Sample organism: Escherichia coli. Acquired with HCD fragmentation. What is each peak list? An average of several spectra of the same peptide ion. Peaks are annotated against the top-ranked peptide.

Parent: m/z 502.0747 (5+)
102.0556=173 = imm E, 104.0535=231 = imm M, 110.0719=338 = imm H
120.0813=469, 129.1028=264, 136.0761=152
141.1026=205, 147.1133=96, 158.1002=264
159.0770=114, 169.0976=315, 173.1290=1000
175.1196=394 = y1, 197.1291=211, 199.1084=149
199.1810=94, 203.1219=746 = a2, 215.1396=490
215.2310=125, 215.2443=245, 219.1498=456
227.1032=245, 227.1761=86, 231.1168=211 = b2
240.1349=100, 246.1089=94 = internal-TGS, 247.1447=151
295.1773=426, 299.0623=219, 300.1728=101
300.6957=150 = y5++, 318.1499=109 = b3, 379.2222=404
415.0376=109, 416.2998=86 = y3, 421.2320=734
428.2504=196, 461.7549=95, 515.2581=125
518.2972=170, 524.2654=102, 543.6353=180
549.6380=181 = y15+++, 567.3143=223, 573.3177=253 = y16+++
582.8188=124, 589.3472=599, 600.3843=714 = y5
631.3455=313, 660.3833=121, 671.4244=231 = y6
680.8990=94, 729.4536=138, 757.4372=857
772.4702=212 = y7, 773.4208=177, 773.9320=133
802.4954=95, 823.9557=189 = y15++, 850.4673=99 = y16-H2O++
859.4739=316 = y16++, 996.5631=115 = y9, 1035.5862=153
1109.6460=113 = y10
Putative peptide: MVSLTGSIATGEHIISHTAPSIKR, 99%
Mods: none | Formula: C108H184N32O34S | Monoisotopic mass: 2505.3373 Da | Order not shown by the fragments: M1-V2, L4-I8, T10-I14, S16-H17, P20-S21, I22-K23